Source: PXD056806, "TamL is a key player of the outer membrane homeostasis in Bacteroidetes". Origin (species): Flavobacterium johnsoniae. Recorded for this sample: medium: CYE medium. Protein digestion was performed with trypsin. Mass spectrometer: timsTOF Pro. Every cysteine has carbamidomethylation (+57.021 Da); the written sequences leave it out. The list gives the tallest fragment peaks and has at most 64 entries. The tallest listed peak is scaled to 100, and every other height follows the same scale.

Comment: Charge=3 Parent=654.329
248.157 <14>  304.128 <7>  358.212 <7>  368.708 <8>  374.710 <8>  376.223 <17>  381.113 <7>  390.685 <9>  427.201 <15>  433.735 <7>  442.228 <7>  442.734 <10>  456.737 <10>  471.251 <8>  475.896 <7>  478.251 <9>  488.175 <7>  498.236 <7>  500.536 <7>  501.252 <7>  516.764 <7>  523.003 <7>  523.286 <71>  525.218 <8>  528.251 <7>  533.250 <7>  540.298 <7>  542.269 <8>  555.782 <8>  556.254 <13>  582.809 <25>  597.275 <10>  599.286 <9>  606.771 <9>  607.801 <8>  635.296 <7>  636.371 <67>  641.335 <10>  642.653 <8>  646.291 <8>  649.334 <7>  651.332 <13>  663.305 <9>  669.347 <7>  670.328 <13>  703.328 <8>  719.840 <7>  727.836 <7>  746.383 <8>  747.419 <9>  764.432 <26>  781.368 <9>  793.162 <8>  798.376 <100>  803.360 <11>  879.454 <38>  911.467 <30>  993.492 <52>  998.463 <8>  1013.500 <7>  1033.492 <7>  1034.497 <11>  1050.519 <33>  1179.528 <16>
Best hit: GPHYTLEIGNDQIFQTK
ID confidence: very high
Modified residues: none | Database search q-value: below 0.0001 | Species: Flavobacterium johnsoniae | Observed mass: 1959.965 Da | Residues whose order the peaks leave open: G1-T5, T16-K17
Ion assignments:
248.157 <14>(y2)  304.128 <7>(unknown)  358.212 <7>(y3-H2O)  368.708 <8>(unknown)  374.710 <8>(unknown)  376.223 <17>(y3)  381.113 <7>(unknown)  390.685 <9>(b7-H2O^2)  427.201 <15>(unknown)  433.735 <7>(unknown)  442.228 <7>(unknown)  442.734 <10>(unknown)  456.737 <10>(unknown)  471.251 <8>(unknown)  475.896 <7>(unknown)  478.251 <9>(unknown)  488.175 <7>(unknown)  498.236 <7>(unknown)  500.536 <7>(unknown)  501.252 <7>(unknown)  516.764 <7>(y9-H2O^2)  523.003 <7>(unknown)  523.286 <71>(y4)  525.218 <8>(unknown)  528.251 <7>(a5)  533.250 <7>(b10-NH3^2)  540.298 <7>(unknown)  542.269 <8>(unknown)  555.782 <8>(unknown)  556.254 <13>(b5)  582.809 <25>(unknown)  597.275 <10>(unknown)  599.286 <9>(b11^2)  606.771 <9>(unknown)  607.801 <8>(unknown)  635.296 <7>(unknown)  636.371 <67>(y5)  641.335 <10>(a6)  642.653 <8>(unknown)  646.291 <8>(unknown)  649.334 <7>(unknown)  651.332 <13>(b6-H2O)  663.305 <9>(b12^2)  669.347 <7>(b6)  670.328 <13>(unknown)  703.328 <8>(unknown)  719.840 <7>(b13^2)  727.836 <7>(unknown)  746.383 <8>(unknown)  747.419 <9>(unknown)  764.432 <26>(y6)  781.368 <9>(unknown)  793.162 <8>(unknown)  798.376 <100>(b7)  803.360 <11>(unknown)  879.454 <38>(y7)  911.467 <30>(b8)  993.492 <52>(y8)  998.463 <8>(unknown)  1013.500 <7>(unknown)  1033.492 <7>(y9-NH3)  1034.497 <11>(unknown)  1050.519 <33>(y9)  1179.528 <16>(b11-H2O)